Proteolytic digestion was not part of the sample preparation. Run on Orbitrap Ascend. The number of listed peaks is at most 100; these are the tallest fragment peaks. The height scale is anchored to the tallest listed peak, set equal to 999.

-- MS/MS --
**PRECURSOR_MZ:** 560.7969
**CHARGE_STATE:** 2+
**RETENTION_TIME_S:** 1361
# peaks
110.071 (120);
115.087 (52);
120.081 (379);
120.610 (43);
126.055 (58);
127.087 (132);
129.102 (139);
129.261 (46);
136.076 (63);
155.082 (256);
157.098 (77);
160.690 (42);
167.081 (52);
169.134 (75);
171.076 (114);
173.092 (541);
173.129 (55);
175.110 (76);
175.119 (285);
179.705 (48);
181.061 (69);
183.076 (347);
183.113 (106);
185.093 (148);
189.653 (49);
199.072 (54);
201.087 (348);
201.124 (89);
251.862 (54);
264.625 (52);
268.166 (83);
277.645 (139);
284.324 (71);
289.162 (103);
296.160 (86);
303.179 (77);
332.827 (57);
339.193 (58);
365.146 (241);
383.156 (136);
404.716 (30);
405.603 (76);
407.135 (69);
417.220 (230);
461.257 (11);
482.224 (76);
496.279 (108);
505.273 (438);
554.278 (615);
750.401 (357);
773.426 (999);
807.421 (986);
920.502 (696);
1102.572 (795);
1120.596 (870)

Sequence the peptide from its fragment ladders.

With a charge of 2+, the precursor at m/z 560.7969 amounts to 1119.579 Da as a neutral molecule.

We read the y series from the C-terminus, starting from water plus a proton (19.018):
y1 175.119: +156.101 = R
y2 289.162: +114.043 = N
y3 417.220: +128.058 = Q
y4 554.278: +137.058 = H
y6 750.401: +196.123 = a gap that may be P + V (this step gives no order)
y7 807.421: +57.020 = G
y8 920.502: +113.081 = L/I
Delta (MH+ - last y): 200.08 = a gap that may be A + E (this step gives no order)

Putting the steps together: [200.08]LG[196.123]HQNR. This is not a full sequence. L is written for L/I.

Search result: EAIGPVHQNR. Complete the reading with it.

The gap of 200.08 is EA, calculated 200.080.
The gap of 196.123 is PV, calculated 196.121.
Calculated mass 1119.579 Da; observed 1119.579 Da.

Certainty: 99%
Assignments:
110.071: imm. H
127.087: internal GP-CO
155.082: internal GP
173.092: a2+
175.119: y1+
183.076: b2-H2O+
201.087: b2+
268.166: internal IGP
289.162: y2+
296.160: b3-H2O+
417.220: y3+
496.279: y9++
554.278: y4+
750.401: y6+
807.421: y7+
920.502: y8+